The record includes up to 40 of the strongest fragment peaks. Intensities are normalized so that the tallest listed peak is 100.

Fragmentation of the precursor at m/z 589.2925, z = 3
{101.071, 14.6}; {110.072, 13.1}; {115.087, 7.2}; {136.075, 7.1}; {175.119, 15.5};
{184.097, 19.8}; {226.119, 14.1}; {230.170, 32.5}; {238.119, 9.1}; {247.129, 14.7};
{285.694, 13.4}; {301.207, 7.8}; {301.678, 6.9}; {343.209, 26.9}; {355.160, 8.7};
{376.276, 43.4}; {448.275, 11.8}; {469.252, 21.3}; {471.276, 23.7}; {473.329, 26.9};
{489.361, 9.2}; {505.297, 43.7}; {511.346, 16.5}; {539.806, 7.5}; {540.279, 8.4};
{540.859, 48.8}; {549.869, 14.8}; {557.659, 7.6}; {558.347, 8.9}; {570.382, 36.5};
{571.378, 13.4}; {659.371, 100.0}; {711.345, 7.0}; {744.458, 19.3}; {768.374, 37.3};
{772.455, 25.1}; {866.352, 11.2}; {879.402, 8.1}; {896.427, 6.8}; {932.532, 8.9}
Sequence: [TMT6plex]-AFGPGLQGGNAGS[Phospho]PAR (confidence 99%)
Mods: a TMT 6/10/11-plex tag on the N-terminus and phosphorylation on S13 | Theoretical neutral mass: 1764.8511 Da | Intensity explained: 48% | Backbone bonds with an ion: 8 of 15 | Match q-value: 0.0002 | Stretches of unproven order: P4-G5, G8-S13, P14-A15
Annotation:
ion	m/z
y1	175.12
y3	343.21
y9	866.35
b1	301.21
b2	448.28
b3	505.30
b5	659.37
b6	772.46
y5-H3PO4	469.25
y9-H3PO4	768.37
y10-H3PO4	896.43
a6	744.46
imm(Q)	101.07
intact tag	230.17

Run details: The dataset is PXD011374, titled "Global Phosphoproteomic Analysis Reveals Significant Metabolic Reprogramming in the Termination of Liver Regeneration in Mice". Sample species: Mus musculus. The sample: material: liver; extract: phosphopeptides (IMAC enrichment). The digesting enzyme was trypsin. Spectra were acquired by HCD fragmentation; the instrument was Q Exactive Plus.